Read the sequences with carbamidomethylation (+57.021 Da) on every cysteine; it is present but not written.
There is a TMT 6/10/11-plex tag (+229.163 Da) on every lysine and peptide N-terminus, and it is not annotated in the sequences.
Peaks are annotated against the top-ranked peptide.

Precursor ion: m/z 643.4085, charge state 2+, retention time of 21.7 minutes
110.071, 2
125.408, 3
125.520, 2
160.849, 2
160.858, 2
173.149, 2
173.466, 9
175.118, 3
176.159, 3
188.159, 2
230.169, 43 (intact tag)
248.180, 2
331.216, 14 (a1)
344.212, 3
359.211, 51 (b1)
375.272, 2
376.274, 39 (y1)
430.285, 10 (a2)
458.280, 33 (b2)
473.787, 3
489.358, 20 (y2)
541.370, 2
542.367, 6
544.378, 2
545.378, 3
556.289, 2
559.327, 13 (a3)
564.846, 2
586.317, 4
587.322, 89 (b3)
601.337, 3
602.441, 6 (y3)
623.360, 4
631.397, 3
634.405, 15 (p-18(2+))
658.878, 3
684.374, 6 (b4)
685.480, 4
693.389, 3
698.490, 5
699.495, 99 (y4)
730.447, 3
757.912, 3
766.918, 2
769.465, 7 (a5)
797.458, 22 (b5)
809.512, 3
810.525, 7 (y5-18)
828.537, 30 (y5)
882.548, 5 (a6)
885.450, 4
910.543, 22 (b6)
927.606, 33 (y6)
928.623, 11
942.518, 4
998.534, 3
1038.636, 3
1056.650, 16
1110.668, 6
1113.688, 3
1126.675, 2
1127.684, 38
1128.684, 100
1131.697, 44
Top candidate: EVEPLLK
Certainty: 0.99
Calculated mass: 1284.8059 Da | Matched intensity: 63%

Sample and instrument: Sampled organism(s): Thermochaetoides thermophila. Recorded for this sample: strain: CGMCC 3.17990; material: mycelium; medium: CCM medium; time: 3 days growth; temperature: 30, 50 and 55 °C mixed in one TMT set; fraction: 14. Proteins were cut into peptides with trypsin. MS instrument: Q Exactive Plus | fragmentation: HCD.